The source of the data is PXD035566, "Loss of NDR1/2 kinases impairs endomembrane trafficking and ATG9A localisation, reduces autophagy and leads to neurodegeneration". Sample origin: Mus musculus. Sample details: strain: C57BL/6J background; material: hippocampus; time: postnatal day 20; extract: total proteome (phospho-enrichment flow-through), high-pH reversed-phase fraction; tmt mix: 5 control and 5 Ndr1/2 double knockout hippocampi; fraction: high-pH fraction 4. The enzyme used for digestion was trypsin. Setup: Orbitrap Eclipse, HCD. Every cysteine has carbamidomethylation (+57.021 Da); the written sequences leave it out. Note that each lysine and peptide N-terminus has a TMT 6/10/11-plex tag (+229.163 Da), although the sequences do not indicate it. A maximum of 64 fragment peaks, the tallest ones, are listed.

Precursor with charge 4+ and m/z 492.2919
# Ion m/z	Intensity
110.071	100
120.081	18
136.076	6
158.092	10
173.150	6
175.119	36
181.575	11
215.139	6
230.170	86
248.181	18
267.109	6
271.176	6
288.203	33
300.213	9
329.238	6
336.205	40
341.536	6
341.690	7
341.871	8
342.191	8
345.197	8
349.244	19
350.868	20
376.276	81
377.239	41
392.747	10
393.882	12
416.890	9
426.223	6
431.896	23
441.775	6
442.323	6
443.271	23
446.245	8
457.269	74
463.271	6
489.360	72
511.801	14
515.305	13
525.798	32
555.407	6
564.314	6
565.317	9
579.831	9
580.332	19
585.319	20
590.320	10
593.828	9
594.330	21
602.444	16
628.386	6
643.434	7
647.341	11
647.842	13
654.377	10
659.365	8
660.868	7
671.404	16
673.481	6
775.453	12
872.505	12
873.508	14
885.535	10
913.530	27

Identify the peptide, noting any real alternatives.
RVADLEHENALLK (prob. 0.99)

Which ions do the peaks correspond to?
110.071 (immonium H), 230.170 (whole tag), 267.109 (int(EH)), 336.205 (b4 2+), 350.868 (b7 3+), 376.276 (y1), 392.747 (b5 2+), 393.882 (b8 3+), 431.896 (b9 3+), 457.269 (b6 2+), 489.360 (y2), 525.798 (b7 2+), 590.320 (b8 2+), 602.444 (y3), 647.341 (b9 2+), 647.842 (b9 2+ M+1), 654.377 (b4-NH3), 671.404 (b4), 673.481 (y4), 885.535 (a6), 913.530 (b6)

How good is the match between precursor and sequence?
The m/z calculates to 492.2926, so the error is -1.4 ppm.

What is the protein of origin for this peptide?
Unconventional myosin-Vb (Myo5b, P21271), residues 1017 to 1029.

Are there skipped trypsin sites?
Cleavage was missed after R1, for a total of 1.